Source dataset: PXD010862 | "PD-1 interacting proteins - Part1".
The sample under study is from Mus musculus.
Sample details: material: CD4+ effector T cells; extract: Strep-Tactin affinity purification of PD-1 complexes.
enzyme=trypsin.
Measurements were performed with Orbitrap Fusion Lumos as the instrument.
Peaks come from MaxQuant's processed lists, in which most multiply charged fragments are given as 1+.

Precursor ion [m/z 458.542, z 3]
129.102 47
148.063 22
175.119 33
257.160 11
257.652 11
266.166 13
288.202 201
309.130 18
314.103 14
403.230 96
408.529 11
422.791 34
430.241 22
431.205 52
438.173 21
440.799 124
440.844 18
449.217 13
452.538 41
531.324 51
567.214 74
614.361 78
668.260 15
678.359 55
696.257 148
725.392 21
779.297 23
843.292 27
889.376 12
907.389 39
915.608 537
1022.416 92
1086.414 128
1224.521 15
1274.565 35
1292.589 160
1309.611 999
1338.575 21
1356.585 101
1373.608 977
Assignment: (cam)-NHEEEM(ox)KDLR
P(correct): 0.65
Alternative assignments: NH(cam)EEEM(ox)KDLR (0.10); anything else (0.25)
The doubt is over which residue is modified.
Identified fragments (top candidate): 175.119 [y1]; 288.202 [y2]; 403.230 [y3]; 531.324 [y4]; 266.166 [y4++]; 678.359 [y5]; 309.130 [b2]; 438.173 [b3]; 567.214 [b4]; 696.257 [b5]; 843.292 [b6]; 1086.414 [b8]; 257.160 [y4-H2O++]; 257.652 [y4-NH3++]; 614.361 [y5-CH4SO]; 779.297 [b6-CH4SO]; 907.389 [b7-CH4SO]; 1022.416 [b8-CH4SO]; 668.260 [a5]; 452.538 [p-H2O+++]; 1373.608 [p]